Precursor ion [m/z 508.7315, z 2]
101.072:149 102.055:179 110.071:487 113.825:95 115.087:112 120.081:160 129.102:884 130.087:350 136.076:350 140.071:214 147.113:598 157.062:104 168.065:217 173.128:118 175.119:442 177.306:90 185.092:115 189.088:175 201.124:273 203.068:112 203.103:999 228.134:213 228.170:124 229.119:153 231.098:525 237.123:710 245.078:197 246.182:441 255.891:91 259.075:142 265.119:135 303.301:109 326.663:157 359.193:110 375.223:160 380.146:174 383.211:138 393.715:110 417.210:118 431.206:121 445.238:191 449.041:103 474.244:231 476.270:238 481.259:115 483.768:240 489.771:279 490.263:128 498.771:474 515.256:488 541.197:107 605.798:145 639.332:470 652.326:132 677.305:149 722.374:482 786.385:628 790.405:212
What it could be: {"TEM(ox)YTEVK": "99%"}
Calculated mass: 1015.4532 Da | Precursor error: -4.7 ppm | Explained intensity: 39% | Order taken from the database: T1-E2
Fragment annotation: [(102.055, "imm(E)"), (129.102, "y1-H2O"), (130.087, "y1-NH3"), (136.076, "imm(Y)"), (147.113, "y1"), (203.103, "a2"), (228.170, "y2-H2O"), (231.098, "b2"), (246.182, "y2"), (375.223, "y3"), (476.270, "y4"), (541.197, "b4"), (639.332, "y5"), (722.374, "y6-CH4SO")]

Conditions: The digest was prepared with trypsin. Note that fragmentation was by HCD.